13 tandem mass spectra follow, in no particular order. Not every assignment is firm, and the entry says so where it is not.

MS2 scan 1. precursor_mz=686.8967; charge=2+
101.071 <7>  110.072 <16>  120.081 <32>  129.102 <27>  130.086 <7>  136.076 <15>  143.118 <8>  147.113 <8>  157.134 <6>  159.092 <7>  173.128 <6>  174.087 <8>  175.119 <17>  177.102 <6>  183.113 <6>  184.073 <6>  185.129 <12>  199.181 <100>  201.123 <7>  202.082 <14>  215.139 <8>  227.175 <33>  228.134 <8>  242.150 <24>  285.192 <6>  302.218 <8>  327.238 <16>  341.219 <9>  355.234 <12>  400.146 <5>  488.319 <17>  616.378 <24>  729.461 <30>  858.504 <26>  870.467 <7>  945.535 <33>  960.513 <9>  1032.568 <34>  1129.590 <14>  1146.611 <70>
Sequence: LINSSEIQSVLR[Methyl] [0.45] or none of these [0.55]
Ions assigned: imm. Q (101.071), internal NS-28 (174.087), internal NS-18 (184.073), a2 (199.181), internal NS (202.082), b2 (227.175), internal IN (228.134), internal IQ (242.150), y2-17 (285.192), y2 (302.218), b3 (341.219), y4 (488.319), y5 (616.378), y6 (729.461), y7 (858.504), y8 (945.535), y9 (1032.568), y10-17 (1129.590), y10 (1146.611)

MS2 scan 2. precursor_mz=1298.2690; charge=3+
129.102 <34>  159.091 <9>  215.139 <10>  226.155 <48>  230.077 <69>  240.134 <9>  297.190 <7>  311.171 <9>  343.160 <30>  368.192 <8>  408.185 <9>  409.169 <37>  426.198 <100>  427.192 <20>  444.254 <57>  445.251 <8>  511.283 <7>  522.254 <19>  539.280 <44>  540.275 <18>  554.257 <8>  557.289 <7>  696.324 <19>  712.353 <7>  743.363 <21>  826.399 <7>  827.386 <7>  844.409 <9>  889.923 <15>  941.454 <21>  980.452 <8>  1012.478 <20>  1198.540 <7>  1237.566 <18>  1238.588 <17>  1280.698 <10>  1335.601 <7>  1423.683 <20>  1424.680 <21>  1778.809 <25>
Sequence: DNLTLWTSSEAEAPAAQGEAAPEEPKADAPAAEEPKAE picked at isotope +1 [0.90]
Ions assigned: imm. W (159.091), internal LT (215.139), internal PK (226.155), b2 (230.077), internal APA (240.134), internal PKA (297.190), internal APAA (311.171), b3 (343.160), internal PAAQ (368.192), b4-18 (426.198), y4 (444.254), b5-18 (539.280), b5-17 (540.275), b5 (557.289), y14^2 (712.353), b6 (743.363), b7-18 (826.399), b7-17 (827.386), b7 (844.409), y17^2 (889.923), y9 (941.454), y10 (1012.478), y12 (1198.540), y25^2 (1237.566), y14 (1423.683), y14+i (1424.680), y17 (1778.809)

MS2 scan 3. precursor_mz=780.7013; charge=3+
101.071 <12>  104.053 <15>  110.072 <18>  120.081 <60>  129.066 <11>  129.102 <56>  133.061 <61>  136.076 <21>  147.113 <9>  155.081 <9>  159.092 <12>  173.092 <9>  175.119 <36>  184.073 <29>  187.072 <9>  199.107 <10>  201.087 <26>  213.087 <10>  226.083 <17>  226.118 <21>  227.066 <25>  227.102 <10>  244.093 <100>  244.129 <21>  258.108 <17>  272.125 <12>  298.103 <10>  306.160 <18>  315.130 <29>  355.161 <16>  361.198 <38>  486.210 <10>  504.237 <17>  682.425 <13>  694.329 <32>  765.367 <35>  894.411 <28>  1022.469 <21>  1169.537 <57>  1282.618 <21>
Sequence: DQAEAEGLDKIFQEAGFEWR picked at isotope +1 [0.99]
Ions assigned: imm. Q (101.071), imm. F (120.081), internal AG (129.066), imm. W (159.092), internal AE-28 (173.092), y1 (175.119), internal EG (187.072), internal AE (201.087), b2-18 (226.083), b2-17 (227.066), b2 (244.093), internal DK (244.129), internal QE (258.108), internal AEA (272.125), b3-17 (298.103), b3 (315.130), y2 (361.198), y5 (694.329), y6 (765.367), y7 (894.411), y8 (1022.469), y9 (1169.537), y10 (1282.618)

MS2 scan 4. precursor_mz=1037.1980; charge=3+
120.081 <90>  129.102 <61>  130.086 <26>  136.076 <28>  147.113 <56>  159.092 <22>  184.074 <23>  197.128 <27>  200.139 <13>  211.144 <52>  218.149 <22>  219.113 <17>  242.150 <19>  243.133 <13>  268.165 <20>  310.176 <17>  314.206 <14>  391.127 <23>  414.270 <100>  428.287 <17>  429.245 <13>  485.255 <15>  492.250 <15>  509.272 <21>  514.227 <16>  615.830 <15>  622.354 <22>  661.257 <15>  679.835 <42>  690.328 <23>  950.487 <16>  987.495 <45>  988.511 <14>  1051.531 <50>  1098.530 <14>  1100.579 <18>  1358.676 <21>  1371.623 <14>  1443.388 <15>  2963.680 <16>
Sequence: FRAEWPSLLEELVSTGELTAEQIQAYK picked at isotope +1 [0.90]
Ions assigned: imm. F (120.081), y1-18 (129.102), y1-17 (130.086), imm. Y (136.076), y1 (147.113), imm. W (159.092), internal QI (242.150), internal LE (243.133), y2 (310.176), internal SLL (314.206), b8-18^2 (485.255), y4-17 (492.250), y4 (509.272), y5 (622.354), b11^2 (679.835), b5 (690.328), y8 (950.487), b8 (987.495), y9 (1051.531), b9 (1100.579), b11 (1358.676)

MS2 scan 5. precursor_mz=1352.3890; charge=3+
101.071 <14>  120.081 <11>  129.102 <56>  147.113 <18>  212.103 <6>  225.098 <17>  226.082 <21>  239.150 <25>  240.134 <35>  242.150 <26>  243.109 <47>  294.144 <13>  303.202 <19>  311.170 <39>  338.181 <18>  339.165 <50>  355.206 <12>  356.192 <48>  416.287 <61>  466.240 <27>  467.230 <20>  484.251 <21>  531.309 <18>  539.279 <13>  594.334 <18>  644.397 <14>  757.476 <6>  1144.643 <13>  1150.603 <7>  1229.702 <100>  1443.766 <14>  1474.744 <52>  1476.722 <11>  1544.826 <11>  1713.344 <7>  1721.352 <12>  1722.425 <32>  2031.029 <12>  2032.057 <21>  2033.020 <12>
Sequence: QNLQKPNVEVAAQNVFNKPN[Deamidated]GAFTGEISATQLLDLGVK picked at isotope +1 [0.75] or QNLQKPNVEVAAQNVFNKPNGAFTGEISATQLLDLGVK picked at isotope +2 [0.15] or none of these [0.10]
Ions assigned, taking the likeliest candidate: a1 (101.071), imm. F (120.081), y1-18 (129.102), y1 (147.113), internal PN (212.103), b2-18 (225.098), b2-17 (226.082), internal LQ (242.150), b2 (243.109), y3 (303.202), internal PNV (311.170), b3-18 (338.181), b3-17 (339.165), b6^2 (355.206), b3 (356.192), y4 (416.287), b4-18 (466.240), b4-17 (467.230), b4 (484.251), y5 (531.309), internal PNVEV (539.279), b5-18 (594.334), y6 (644.397), y7 (757.476), y11 (1144.643), b10 (1150.603), y28-18^2 (1443.766), y15 (1544.826), y20 (2032.057)

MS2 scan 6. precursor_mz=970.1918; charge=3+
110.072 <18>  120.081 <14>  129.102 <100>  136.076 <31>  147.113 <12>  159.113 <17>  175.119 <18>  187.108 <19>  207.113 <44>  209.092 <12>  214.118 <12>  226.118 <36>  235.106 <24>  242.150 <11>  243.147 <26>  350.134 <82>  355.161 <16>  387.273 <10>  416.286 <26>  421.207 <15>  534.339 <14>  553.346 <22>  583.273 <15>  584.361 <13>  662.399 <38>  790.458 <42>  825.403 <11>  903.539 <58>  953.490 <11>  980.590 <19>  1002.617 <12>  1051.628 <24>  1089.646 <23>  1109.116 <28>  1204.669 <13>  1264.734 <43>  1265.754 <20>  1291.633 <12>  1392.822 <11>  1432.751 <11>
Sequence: SFDVNKPGAEIDELKGGVAGGSILHGVLK picked at isotope +1 [0.85] or SFDVN[Deamidated]KPGAEIDELKGGVAGGSILHGVLK [0.05]
Ions assigned, taking the likeliest candidate: imm. H (110.072), imm. F (120.081), y1-18 (129.102), y1 (147.113), a2 (207.113), internal GGV (214.118), internal PGA (226.118), b2 (235.106), internal KGG (243.147), b3 (350.134), internal PGAE (355.161), y4 (416.286), y5 (553.346), internal PGAEID (583.273), y10 (980.590), y11 (1051.628), y23^2 (1109.116), y14 (1264.734), y15 (1392.822)

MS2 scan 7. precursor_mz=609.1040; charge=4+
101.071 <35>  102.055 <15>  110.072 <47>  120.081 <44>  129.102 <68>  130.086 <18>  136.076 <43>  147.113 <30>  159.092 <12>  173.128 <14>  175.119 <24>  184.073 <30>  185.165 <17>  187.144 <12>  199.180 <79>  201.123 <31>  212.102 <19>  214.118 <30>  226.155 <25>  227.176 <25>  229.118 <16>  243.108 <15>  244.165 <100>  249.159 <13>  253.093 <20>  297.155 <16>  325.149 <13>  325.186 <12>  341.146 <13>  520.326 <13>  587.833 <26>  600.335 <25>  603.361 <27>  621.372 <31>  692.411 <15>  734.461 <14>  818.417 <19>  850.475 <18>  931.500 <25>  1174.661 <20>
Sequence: LLGHVTIAQGGVLPNIHQN[Deamidated]LLPK [0.40] or LLGHVTIAQGGVLPNIHQ[Deamidated]NLLPK [0.30] or LLGHVTIAQGGVLPN[Deamidated]IHQNLLPK [0.15]
Ions assigned, taking the likeliest candidate: imm. Q (101.071), imm. H (110.072), y1-18 (129.102), y1-17 (130.086), y1 (147.113), internal VT-28 (173.128), a2 (199.180), internal VT (201.123), internal PN (212.102), internal GGV (214.118), y2-18 (226.155), b2 (227.176), internal N[Deamidated]L (229.118), internal QGG (243.108), y2 (244.165), internal LPN (325.186), b5 (520.326), y10^2 (587.833), b6-18 (603.361), b6 (621.372), b7 (734.461), y7 (850.475), y10 (1174.661)

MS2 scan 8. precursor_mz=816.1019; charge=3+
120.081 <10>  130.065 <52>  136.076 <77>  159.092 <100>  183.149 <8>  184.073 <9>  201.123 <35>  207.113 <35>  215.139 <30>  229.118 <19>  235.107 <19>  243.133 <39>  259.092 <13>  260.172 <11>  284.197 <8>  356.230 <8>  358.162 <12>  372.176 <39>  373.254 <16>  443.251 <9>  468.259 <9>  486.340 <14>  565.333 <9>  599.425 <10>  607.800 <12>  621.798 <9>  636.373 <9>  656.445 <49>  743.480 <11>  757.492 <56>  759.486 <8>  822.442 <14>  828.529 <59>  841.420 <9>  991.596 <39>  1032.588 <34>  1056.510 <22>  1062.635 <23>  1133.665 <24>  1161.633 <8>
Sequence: AYGIEHGLTNWAAAYATGLLLAR[Methyl] [0.85] or none of these [0.15]
Ions assigned: imm. Y (136.076), imm. W (159.092), a2 (207.113), internal LT (215.139), b2 (235.107), internal IE (243.133), y2 (260.172), internal GLL (284.197), y3-17 (356.230), y3 (373.254), y4 (486.340), y5 (599.425), b11^2 (621.798), y6 (656.445), y7 (757.492), y8 (828.529), b8 (841.420), y9 (991.596), b10 (1056.510), y10 (1062.635), y11 (1133.665)

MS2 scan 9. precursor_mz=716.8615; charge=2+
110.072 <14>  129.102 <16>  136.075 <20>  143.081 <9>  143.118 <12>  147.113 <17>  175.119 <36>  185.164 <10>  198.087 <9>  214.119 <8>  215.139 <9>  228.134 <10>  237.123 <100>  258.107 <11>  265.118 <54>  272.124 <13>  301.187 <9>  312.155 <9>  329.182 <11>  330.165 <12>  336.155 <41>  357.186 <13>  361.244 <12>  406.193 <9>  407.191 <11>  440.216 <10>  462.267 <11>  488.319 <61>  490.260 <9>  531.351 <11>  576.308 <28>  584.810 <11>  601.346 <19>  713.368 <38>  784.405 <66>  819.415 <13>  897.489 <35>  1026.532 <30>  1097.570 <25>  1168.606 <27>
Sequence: TYAAEIAHNVSSR[Methyl] [0.40] or none of these [0.60]
Ions assigned: imm. H (110.072), imm. Y (136.075), internal AA (143.081), internal NV (214.119), a2 (237.123), b2 (265.118), internal AAE (272.124), b3 (336.155), y6^2 (357.186), b4 (407.191), y4 (462.267), y5 (576.308), y11^2 (584.810), y6 (713.368), y7 (784.405), y8 (897.489), y9 (1026.532), y10 (1097.570), y11 (1168.606)

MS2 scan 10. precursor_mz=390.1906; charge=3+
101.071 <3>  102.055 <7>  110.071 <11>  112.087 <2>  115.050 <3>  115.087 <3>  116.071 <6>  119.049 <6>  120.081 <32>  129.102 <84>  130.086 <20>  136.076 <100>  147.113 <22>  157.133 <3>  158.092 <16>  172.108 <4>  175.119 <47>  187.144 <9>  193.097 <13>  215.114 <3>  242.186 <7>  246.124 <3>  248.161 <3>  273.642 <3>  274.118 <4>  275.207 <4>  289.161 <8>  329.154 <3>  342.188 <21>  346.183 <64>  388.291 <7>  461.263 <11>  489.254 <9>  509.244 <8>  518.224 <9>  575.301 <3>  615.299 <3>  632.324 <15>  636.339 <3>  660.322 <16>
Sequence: R[Methyl]GGGFGGGYGGGR [0.85] or none of these [0.15]
Ions assigned: imm. R-17 (112.087), internal GG (115.050), imm. F (120.081), imm. Y (136.076), y1-17 (158.092), y1 (175.119), y2-17 (215.114), b6^2 (273.642), y3 (289.161), y4-17 (329.154), b4 (342.188), y4 (346.183), a5 (461.263), b5 (489.254), y5 (509.244), a8 (632.324), b8 (660.322)

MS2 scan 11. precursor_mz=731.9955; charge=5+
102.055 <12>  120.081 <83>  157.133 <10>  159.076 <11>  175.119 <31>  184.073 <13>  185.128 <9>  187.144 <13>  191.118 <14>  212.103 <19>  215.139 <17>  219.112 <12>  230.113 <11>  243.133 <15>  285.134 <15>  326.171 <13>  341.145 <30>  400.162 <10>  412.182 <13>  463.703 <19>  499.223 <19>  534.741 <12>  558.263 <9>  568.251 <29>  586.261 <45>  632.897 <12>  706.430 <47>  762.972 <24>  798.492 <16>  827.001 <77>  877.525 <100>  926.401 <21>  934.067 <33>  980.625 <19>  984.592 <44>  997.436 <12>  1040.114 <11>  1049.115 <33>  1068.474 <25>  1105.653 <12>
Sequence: FHDSVPGGEAAFASALETLTGALFQRPPLISAVKR picked at isotope +2 [0.99]
Ions assigned: imm. E (102.055), imm. F (120.081), internal AL-28 (157.133), internal AS (159.076), y1 (175.119), internal AL (185.128), internal TL-28 (187.144), internal AF-28 (191.118), internal PGG (212.103), internal TL (215.139), internal AF (219.112), internal ASA (230.113), internal LE (243.133), b2 (285.134), internal PGGE (341.145), b3 (400.162), internal PGGEA (412.182), b9^2 (463.703), b10^2 (499.223), b11^2 (534.741), a5 (558.263), b5-18 (568.251), b5 (586.261), y11^2 (632.897), y12^2 (706.430), y13^2 (762.972), y14^2 (798.492), y15^2 (827.001), y16^2 (877.525), b9 (926.401), y17^2 (934.067), y9 (980.625), y18^2 (984.592), b10 (997.436), y19-18^2 (1040.114), y19^2 (1049.115), b11 (1068.474), y20^2 (1105.653)

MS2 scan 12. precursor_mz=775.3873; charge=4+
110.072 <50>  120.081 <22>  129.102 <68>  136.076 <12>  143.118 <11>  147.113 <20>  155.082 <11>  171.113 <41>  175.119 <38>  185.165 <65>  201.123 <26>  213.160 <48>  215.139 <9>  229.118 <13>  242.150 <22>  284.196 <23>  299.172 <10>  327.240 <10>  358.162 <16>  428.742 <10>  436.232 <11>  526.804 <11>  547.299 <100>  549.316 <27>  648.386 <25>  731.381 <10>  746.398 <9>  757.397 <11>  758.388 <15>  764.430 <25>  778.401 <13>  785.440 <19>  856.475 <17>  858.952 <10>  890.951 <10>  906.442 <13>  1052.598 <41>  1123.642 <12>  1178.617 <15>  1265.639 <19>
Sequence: VLAADATAHANSGHPGAPM[Oxidation]GMAPVAHVLFNR picked at isotope +2 [0.45] or VLAADATAHANSGHPGAPMGM[Oxidation]APVAHVLFNR picked at isotope +2 [0.40] or none of these [0.15]
Ions assigned, taking the likeliest candidate: imm. H (110.072), imm. F (120.081), internal VA-28 (143.118), internal PG (155.082), internal VA (171.113), y1 (175.119), a2 (185.165), b2 (213.160), b3 (284.196), y7^2 (428.742), y3 (436.232), y9^2 (526.804), y4 (549.316), y5 (648.386), y14-64^2 (746.398), y14^2 (778.401), y6 (785.440), y7 (856.475), y17-64^2 (858.952), y17^2 (890.951), y9 (1052.598), y10 (1123.642)

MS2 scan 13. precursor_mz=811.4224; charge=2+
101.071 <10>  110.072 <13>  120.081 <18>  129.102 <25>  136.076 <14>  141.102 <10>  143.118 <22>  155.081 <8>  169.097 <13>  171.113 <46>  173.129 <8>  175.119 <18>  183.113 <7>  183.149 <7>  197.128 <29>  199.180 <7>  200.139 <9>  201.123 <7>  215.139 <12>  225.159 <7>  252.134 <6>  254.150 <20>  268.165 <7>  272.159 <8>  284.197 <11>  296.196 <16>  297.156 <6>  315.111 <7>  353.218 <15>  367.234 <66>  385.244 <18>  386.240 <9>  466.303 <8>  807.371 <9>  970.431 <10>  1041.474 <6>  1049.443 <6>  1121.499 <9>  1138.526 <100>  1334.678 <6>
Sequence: not identified

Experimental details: Sample species: Neurospora crassa. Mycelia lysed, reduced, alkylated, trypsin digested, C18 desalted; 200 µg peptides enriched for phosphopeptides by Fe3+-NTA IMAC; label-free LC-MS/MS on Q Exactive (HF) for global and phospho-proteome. Experimental condition: strain: FGSC 2489; genotype: wild type; medium: Vogel's salts, pre-grown on 2% sucrose; treatment: glucomannodextrins; dose: 2 mM; time: 2 minute. The digestion used trypsin.